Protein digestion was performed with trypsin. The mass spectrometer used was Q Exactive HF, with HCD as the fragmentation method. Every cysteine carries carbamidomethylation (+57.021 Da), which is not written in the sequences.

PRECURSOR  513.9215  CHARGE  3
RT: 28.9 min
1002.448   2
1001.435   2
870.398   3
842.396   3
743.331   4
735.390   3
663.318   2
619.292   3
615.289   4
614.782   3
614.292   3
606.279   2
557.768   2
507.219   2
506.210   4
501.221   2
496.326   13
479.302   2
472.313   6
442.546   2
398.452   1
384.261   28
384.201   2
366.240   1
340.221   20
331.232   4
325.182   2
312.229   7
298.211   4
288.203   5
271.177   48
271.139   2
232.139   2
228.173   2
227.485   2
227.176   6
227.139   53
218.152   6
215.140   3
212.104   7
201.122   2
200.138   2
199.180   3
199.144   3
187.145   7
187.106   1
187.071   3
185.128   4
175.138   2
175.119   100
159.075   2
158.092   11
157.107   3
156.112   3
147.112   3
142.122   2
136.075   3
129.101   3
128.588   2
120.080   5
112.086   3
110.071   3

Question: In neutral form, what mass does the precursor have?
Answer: Evaluating 3 × (m/z − 1.00728) gives 1538.743 Da.

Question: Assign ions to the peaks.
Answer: 175.119 y1 +R | 506.210 y4 +CGN | 619.292 y5 +L | 870.398 y7 +NH | 1001.435 y8 +M | 501.221 y8^2+ | 557.768 y9^2+ +L | 614.782 y10^2+ +N | 663.318 y11^2+ +P | 442.546 y11^3+ | 215.140 b2 +IT | 157.107 y1-18 | 158.092 y1-17 | 606.279 y10-17^2+ | 187.145 a2 | 110.071 Imm-H | 112.086 Imm-R-17 | 615.289 y10^2+ M+1

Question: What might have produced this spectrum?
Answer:
1. ITPNLMNHLCGNR - 99%